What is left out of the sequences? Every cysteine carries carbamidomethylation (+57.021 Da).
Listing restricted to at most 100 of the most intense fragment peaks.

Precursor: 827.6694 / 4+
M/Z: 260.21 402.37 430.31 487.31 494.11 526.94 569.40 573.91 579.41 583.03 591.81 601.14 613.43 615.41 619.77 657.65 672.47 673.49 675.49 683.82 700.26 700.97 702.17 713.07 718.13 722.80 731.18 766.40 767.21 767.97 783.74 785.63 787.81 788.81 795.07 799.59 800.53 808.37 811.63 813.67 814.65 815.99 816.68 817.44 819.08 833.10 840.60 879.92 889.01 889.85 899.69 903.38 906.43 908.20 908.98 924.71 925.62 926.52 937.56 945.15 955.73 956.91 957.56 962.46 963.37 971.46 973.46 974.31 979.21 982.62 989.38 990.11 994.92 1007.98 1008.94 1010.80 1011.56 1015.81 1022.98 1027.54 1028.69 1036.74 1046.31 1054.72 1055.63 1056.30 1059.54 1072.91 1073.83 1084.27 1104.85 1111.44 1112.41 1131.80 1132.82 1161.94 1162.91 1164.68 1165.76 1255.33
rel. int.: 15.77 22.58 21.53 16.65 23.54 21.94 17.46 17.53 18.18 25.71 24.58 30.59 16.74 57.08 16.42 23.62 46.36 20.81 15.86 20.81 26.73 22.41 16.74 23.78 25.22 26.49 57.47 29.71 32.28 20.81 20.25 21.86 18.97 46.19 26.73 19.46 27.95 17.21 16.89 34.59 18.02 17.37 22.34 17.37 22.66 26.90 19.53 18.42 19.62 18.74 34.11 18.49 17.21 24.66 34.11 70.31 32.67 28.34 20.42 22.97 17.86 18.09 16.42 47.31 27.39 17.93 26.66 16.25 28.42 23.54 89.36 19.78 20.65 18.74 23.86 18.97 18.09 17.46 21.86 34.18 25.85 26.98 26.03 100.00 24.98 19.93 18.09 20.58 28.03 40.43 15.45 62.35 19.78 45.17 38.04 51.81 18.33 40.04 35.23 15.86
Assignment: RCIGQGKGETLMEAVNEAAQHTLLNYYLK
Certainty: firm
Mods: only the fixed ones
Formula: C143H231N41O45S2
Calculated mass: 3306.6489 Da
Error: -0.1 ppm
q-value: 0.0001
Measured neutral mass: 3306.648 Da
Annotated peaks:
1054.72 → y18++
989.38 → y17++
924.71 → y16++
1111.44 → y19++
731.18 → b13++
615.41 → b5+
1161.94 → y20++
672.47 → b6+
1164.68 → y9+
1165.76 → y9+ 13C
813.67 → y6+
1027.54 → y8+
601.14 → b11++
766.40 → b14++
800.53 → b7+
700.26 → y5+
1028.69 → y8+ 13C
402.37 → a3+
430.31 → b3+
673.49 → b6+ 13C
1072.91 → b20++
937.56 → b17++
889.01 → y15++
814.65 → y6+ 13C
569.40 → y4-NH3+
815.99 → b15++
487.31 → b4+
260.21 → y2+

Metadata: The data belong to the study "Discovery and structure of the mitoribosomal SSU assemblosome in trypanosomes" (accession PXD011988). Sampled organism(s): Trypanosoma brucei brucei TREU927. The sample: strain: TREU927; material: affinity-purified mitoribosomal small subunit assembly intermediate. Digestion: trypsin. Data were collected on LTQ Orbitrap Elite. Low-resolution MS/MS; allow 0.5 m/z on fragment masses.